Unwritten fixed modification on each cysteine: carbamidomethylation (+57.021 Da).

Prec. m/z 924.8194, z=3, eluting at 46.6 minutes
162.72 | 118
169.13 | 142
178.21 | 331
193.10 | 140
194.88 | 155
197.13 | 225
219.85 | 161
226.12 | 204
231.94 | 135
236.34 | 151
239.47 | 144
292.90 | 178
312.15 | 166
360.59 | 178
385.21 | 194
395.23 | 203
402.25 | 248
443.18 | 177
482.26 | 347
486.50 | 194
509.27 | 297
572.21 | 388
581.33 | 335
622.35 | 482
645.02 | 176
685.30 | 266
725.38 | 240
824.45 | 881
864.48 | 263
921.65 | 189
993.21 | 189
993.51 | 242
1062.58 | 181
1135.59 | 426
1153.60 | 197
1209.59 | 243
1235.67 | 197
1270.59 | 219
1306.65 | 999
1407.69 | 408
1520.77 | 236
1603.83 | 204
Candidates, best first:
1) DKPVEGVVIESVITPSEEEILNTFK - near certain
PTMs: none | Monoisotopic mass: 2771.4481 Da | Precursor mass error: -4.2 ppm | Bond coverage: 12 of 24 | From protein: Tetratricopeptide repeat protein (Fjoh_1846, A5FIT8) | Observed mass: 2771.436 Da
Fragment matches:
395.23 y3
509.27 y4
622.35 y5
864.48 y7
993.51 y8
1209.59 y10
1306.65 y11
1407.69 y12
1520.77 y13
725.38 b7
824.45 b8
1153.60 b11
226.12 b2-H2O
1135.59 b11-H2O
169.13 int. PV-CO
197.13 int. PV
385.21 int. VEGV
443.18 int. PSEE
482.26 int. PVEGV
572.21 int. PSEEE
581.33 int. PVEGVV
685.30 int. PSEEEI

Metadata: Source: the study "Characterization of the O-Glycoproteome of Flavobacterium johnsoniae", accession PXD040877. Organism of origin: Flavobacterium johnsoniae UW101. Sample conditions: strain: UW101; material: soluble fraction; extract: SDS-PAGE gel bands, trypsin digest. The peptides result from digestion with trypsin. The peptides were measured on Orbitrap Fusion Lumos.